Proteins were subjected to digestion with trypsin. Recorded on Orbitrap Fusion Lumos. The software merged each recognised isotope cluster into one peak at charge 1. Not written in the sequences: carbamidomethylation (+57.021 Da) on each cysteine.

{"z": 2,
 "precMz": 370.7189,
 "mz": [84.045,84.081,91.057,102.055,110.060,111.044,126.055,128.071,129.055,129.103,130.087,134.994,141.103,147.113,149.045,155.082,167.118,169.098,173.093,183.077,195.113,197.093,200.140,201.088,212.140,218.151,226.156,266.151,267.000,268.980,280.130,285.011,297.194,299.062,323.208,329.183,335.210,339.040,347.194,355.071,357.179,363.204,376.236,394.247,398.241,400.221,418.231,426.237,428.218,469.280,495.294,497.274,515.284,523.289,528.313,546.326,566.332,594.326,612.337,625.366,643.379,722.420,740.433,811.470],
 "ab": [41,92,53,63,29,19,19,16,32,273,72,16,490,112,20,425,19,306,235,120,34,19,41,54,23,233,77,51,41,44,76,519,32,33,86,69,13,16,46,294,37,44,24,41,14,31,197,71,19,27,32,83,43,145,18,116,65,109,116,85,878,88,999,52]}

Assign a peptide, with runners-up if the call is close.
PPKAEAK - very strong, 99%

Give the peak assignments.
84.045: E-18 immonium, 84.081: K-17 immonium, 102.055: E immonium, 129.103: y1-18, 130.087: y1-17, 147.113: y1, 167.118: a2, 195.113: b2, 200.140: y2-18, 218.151: y2, 297.194: internal-PKA, 323.208: b3, 329.183: y3-18, 347.194: y3, 376.236: b4-18, 394.247: b4, 400.221: y4-18, 418.231: y4, 426.237: internal-PKAE, 495.294: a5, 497.274: internal-PKAEA, 523.289: b5, 528.313: y5-18, 546.326: y5, 566.332: a6, 594.326: b6, 625.366: y6-18, 643.379: y6, 740.433: parent

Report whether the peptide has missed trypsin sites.
Missed cleavage count: 1; located after K3.

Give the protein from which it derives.
Large ribosomal subunit protein uL23 (RPL23A, P62750, Homo sapiens), residues 12 to 18.

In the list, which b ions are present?
b2, b3, b4, b5 and b6.